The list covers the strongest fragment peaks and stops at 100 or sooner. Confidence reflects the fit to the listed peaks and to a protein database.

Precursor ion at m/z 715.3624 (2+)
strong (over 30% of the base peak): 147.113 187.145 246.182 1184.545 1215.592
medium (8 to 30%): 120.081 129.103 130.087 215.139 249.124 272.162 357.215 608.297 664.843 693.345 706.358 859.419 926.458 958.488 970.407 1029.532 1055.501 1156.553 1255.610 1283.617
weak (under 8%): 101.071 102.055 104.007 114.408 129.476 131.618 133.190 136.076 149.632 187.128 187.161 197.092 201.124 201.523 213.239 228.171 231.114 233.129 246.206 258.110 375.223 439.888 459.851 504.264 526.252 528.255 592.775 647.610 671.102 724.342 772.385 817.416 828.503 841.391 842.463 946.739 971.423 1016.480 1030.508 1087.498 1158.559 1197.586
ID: TLGEAVSFVEEVK + a sodium ion in place of a proton (+21.982 Da) (site open) (prob. 90%)
From protein: Triosephosphate isomerase (tpiA, P27876) | Position in protein: 15-27 | Taxon: Bacillus subtilis
Peak annotations: immonium E 102.06, immonium F 120.08, y1-H2O 129.10, y1-NH3 130.09, y1 147.11, a2 187.15, b2 215.14, y2-H2O 228.17, y2 246.18, GEA internal 258.11, b3 272.16, y3-H2O 357.22, y3 375.22, y4 526.25, y11^2+ 608.30, y12^2+ 664.84, precursor-H2O^2+ 706.36, y6 772.39, y7 859.42, y8 958.49, y9 1029.53, b10 1055.50, a11 1156.55, y10 1158.56, b11 1184.55, y11-H2O 1197.59, y11 1215.59, b12 1283.62

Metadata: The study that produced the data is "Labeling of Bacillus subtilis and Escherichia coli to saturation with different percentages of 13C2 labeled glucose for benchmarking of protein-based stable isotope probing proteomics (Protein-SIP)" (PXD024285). The study's record names Escherichia coli and Bacillus subtilis subsp. subtilis 6051-HGW. The sample: strain: ATCC 6051; material: cells; medium: Bacillus minimal medium with glucose; treatment: glucose-2-13C labeling; dose: 0% 13C2 glucose (natural abundance). The digestion used trypsin. Precursors were fragmented using HCD; instrument: Q Exactive Plus.